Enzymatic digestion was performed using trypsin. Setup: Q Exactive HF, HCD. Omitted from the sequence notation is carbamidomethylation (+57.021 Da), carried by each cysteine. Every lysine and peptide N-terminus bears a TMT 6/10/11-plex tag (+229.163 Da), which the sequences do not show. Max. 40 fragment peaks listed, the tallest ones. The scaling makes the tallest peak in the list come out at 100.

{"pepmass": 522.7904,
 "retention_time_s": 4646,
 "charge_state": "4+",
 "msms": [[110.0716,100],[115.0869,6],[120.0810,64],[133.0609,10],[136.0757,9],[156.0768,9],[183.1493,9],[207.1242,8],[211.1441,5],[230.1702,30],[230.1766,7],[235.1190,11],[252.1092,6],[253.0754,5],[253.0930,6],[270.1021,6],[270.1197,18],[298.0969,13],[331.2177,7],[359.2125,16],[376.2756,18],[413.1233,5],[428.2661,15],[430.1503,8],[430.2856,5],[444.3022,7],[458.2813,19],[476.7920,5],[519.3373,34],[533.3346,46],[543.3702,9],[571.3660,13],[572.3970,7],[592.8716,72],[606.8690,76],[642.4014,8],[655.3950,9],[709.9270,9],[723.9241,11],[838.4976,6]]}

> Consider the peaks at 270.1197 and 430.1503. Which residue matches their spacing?
Gap: 160.0306 | Match: cysteine (C) with carbamidomethylation | Residue mass: 160.0306

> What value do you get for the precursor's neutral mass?
2087.132 Da, the result of (m/z minus 1.00728) times 4.

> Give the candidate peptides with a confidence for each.
EVLAGRPLFPHVLCHN (confident)

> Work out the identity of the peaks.
imm H (110.0716), imm F (120.0810), y1 (133.0609), internal-PL-CO (183.1493), internal-PH-CO (207.1242), internal-PL (211.1441), whole tag (230.1702), internal-PH (235.1190), y2-H2O (252.1092), y2-NH3 (253.0930), internal-CH-CO (270.1021), y2 (270.1197), internal-CH (298.0969), a1 (331.2177), b1 (359.2125), y3-NH3 (413.1233), b6++ (428.2661), y3 (430.1503), a2 (430.2856), b2 (458.2813), b7++ (476.7920), b8++ (533.3346), a3 (543.3702), b3 (571.3660), b9++ (606.8690), b4 (642.4014), b10++ (655.3950), b11++ (723.9241), b6-NH3 (838.4976)

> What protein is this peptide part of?
Heterogeneous nuclear ribonucleoprotein U (HNRNPU, Q00839), residues 437 to 452.